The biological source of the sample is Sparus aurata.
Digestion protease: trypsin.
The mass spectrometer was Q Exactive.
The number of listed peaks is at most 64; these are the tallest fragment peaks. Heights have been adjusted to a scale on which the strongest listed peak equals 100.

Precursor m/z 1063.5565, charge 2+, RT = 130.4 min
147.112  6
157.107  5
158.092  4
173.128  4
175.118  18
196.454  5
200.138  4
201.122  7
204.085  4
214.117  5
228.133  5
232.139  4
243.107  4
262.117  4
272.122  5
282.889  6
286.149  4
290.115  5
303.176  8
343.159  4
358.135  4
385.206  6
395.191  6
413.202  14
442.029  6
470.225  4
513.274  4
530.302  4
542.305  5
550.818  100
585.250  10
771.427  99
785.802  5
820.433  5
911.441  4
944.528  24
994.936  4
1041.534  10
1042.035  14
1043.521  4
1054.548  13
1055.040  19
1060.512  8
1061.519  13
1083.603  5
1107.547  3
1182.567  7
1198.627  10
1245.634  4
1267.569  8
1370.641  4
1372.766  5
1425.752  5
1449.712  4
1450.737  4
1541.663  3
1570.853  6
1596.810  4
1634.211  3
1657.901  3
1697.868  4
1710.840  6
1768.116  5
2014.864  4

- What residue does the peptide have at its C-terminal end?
  Arginine [R].

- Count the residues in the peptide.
  20 residues in total.

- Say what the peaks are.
  175.118,y1
232.139,y2
303.176,y3
530.302,y5
944.528,y9
550.818,y10++
771.427,y14++
413.202,b4
470.225,b5
585.250,b6
911.441,b9
1182.567,b11
1449.712,b14
1596.810,b15
1710.840,b16
157.107,y1-H2O
158.092,y1-NH3
286.149,y3-NH3
513.274,y5-NH3
1083.603,y10-NH3
542.305,y10-NH3++
1198.627,y11-NH3
1425.752,y13-NH3
820.433,y15-NH3++
395.191,b4-H2O
385.206,a4
1054.548,prec-H2O++
1055.040,prec-NH3++
173.128,int(TV-CO)
200.138,int(NI-CO)
201.122,int(TV)
214.117,int(VN)
228.133,int(NI)
262.117,int(FN)
272.122,int(VGD)
343.159,int(NID)

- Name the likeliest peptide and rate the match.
  * (-17.03)-QTTVGDVNIDRPGIFNIAGR	confident

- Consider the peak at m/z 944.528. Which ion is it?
  That peak, m/z 944.528, is y9: the last 9 residues (PGIFNIAGR), charge 1+.